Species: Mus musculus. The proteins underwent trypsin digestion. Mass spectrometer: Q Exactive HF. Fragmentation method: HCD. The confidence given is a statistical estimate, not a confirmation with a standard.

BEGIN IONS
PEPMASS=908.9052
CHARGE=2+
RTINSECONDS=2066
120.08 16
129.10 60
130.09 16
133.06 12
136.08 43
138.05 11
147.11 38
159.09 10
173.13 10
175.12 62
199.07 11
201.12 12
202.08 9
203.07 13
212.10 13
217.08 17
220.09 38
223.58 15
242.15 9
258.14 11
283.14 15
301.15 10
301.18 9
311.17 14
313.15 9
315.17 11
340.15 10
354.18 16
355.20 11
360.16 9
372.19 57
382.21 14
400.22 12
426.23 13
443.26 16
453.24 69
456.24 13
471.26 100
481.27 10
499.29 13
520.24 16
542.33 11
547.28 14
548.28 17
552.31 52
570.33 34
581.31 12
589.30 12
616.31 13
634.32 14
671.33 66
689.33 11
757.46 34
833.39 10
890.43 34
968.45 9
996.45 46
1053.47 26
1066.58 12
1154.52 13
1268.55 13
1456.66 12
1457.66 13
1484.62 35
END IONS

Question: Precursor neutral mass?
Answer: 1815.796 Da = 2 × (m/z − 1.00728).

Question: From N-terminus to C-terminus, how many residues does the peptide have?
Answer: Residues: 17.

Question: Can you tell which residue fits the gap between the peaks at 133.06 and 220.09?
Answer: Measured gap 87.03 versus residue mass 87.03: a match to serine (S).

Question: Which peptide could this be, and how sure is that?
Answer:
#1 RGPNYTSGYGTNSELSN	99%

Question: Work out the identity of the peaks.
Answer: 133.06 y1+ | 136.08 imm Y | 202.08 y2-H2O+ | 203.07 y2-NH3+ | 220.09 y2+ | 315.17 y3-H2O+ | 671.33 b6-H2O+ | 689.33 b6+ | 833.39 b8+ | 968.45 a9+ | 996.45 b9+ | 1053.47 b10+ | 1154.52 b11+ | 1268.55 b12+ | 1484.62 b14+

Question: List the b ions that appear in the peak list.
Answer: b6, b8, b9, b10, b11, b12 and b14.

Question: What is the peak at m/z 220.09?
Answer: The signal at m/z 220.09 corresponds to y2+, namely the last 2 residues (SN), charge 1+.